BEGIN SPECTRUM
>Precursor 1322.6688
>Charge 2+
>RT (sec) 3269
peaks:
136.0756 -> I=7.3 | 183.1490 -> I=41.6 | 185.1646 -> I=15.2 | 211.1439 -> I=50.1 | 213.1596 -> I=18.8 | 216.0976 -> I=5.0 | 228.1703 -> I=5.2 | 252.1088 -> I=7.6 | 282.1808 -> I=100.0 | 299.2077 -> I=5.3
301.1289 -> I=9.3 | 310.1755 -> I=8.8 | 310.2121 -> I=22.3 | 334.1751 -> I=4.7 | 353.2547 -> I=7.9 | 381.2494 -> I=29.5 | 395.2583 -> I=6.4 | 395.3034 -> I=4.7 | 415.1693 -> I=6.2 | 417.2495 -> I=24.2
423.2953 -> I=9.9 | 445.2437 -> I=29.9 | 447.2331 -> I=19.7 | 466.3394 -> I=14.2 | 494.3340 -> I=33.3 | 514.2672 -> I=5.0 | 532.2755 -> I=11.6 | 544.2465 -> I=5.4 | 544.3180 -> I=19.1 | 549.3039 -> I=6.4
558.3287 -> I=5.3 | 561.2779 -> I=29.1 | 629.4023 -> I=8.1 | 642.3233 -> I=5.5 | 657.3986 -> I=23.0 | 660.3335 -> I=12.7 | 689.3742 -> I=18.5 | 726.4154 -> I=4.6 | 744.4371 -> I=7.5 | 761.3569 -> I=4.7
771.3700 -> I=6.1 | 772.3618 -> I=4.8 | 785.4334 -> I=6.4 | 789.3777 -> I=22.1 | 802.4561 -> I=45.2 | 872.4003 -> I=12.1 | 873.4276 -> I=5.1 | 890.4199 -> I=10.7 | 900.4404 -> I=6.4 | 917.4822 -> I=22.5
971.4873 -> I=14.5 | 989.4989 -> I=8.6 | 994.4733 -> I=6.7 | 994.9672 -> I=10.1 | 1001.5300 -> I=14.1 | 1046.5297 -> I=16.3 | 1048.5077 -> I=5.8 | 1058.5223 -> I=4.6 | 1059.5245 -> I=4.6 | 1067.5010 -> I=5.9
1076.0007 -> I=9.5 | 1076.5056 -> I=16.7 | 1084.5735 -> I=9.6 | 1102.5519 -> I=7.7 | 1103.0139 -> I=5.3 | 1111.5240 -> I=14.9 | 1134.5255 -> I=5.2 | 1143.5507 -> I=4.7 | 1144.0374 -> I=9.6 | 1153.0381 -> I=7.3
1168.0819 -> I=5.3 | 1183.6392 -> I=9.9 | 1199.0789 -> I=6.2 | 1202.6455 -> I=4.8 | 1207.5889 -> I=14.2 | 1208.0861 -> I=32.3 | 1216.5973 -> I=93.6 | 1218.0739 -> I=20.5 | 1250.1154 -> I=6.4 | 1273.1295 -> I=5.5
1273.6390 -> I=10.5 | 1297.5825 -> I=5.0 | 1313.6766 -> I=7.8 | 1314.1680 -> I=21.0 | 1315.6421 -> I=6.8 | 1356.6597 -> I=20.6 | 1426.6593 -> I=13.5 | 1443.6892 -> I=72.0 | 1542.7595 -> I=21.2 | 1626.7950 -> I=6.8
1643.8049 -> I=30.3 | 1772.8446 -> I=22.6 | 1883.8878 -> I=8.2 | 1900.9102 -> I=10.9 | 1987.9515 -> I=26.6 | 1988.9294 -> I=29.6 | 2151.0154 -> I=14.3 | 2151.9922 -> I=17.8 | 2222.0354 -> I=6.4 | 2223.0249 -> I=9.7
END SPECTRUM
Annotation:
Imm-Y	136.0756
int LP-CO	183.1490
a2	185.1646
int LP	211.1439
b2	213.1596
int SQ	216.0976
int NH	252.1088
int PLA	282.1808
int HY	301.1289
y2	310.1755
b3	310.2121
int VSF	334.1751
a4	395.3034
int NHY	415.1693
b4	423.2953
int PLAY	445.2437
y3	447.2331
a5	466.3394
b5	494.3340
int PLAYS	532.2755
y4-NH3	544.2465
y4	561.2779
a6	629.4023
b6	657.3986
int PLAYSQ	660.3335
y5	689.3742
b7-H2O	726.4154
b7	744.4371
y6-NH3	785.4334
y6	802.4561
y7	917.4822
y16++	994.4733
y16++ iso1	994.9672
b9	1001.5300
y8	1046.5297
y17-NH3++	1067.5010
y17++	1076.0007
y17++ iso1	1076.5056
b10-H2O	1084.5735
y18-NH3++	1103.0139
y18++	1111.5240
b20++	1168.0819
b11-H2O	1183.6392
y20-H2O++	1207.5889
y20-NH3++	1208.0861
y20++	1216.5973
y21++	1273.1295
y21++ iso1	1273.6390
prec-H2O++	1313.6766
prec-NH3++	1314.1680
y10	1356.6597
y11-NH3	1426.6593
y11	1443.6892
y12	1542.7595
y13-NH3	1626.7950
y13	1643.8049
y14	1772.8446
y15-NH3	1883.8878
y15	1900.9102
y16	1987.9515
y17	2151.0154
y18	2222.0354
y18 iso1	2223.0249
Peptide call: VLPLAYSQETVSFYEDLKNHYK (99%)
Modifications: none
Precursor mass error: +0.4 ppm
Protein match: Multiple inositol polyphosphate phosphatase 1 (MINPP1, Q9UNW1)
Position in protein: 442-463
Organism: Homo sapiens
Neutral mass: 2643.323 Da
Residues the ladder does not order: F13-Y14, Y21-K22

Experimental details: Sample species: Homo sapiens. Proteins were cut into peptides with trypsin. Fragmentation by HCD.